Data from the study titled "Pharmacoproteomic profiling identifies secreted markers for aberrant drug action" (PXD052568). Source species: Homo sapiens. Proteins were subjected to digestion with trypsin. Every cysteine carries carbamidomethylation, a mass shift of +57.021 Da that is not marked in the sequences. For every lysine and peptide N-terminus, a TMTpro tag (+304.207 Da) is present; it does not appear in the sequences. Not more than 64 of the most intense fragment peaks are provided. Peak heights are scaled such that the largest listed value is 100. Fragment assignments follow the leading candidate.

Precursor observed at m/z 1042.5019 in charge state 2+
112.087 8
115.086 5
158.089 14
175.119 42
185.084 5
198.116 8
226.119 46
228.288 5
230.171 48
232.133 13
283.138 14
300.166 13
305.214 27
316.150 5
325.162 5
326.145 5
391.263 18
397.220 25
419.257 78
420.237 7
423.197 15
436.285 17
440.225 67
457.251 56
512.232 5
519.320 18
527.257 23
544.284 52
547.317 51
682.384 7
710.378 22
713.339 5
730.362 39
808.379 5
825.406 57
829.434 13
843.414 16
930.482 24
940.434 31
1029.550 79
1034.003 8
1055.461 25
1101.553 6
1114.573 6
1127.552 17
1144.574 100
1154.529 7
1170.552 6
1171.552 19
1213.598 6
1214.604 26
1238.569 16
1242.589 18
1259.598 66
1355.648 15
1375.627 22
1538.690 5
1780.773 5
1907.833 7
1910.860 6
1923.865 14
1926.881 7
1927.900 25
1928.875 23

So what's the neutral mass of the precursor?
The calculation (m/z − 1.00728) × 2 returns 2082.989 Da.

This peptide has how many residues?
The peptide is 15 residues long.

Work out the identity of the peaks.
m/z 175.119: y1 +R
m/z 457.251: y4 +PQG
m/z 544.284: y5 +S
m/z 730.362: y6 +W
m/z 829.434: y7 +V
m/z 930.482: y8 +T
m/z 1029.550: y9 +V
m/z 1144.574: y10 +D
m/z 1259.598: y11 +N[+0.9840]
m/z 419.257: b1 +N
m/z 547.317: b2 +Q
m/z 710.378: b3 +Y
m/z 825.406: b4 +D
m/z 940.434: b5 +N[+0.9840]
m/z 1055.461: b6 +D
m/z 1154.529: b7 +V
m/z 440.225: y4-NH3
m/z 527.257: y5-NH3
m/z 713.339: y6-NH3
m/z 1127.552: y10-NH3
m/z 808.379: b4-NH3
m/z 391.263: a1
m/z 519.320: a2
m/z 682.384: a3
m/z 226.119: int. PQ
m/z 283.138: int. PQG
m/z 316.150: int. DVT
m/z 112.087: imm. R-NH3
m/z 305.214: intact tag

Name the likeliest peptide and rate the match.
1. NQYDN[+0.9840]DVTVWSPQGR (prob. 99%)

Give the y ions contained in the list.
y1, y4, y5, y6, y7, y8, y9, y10 and y11.

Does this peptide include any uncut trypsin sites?
The peptide contains none.

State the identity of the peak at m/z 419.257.
The peak at m/z 419.257 is b1: the first residue (N), charge 1+.

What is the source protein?
Proteasome subunit alpha type-1 (PSMA1, P25786), residues 4 to 18.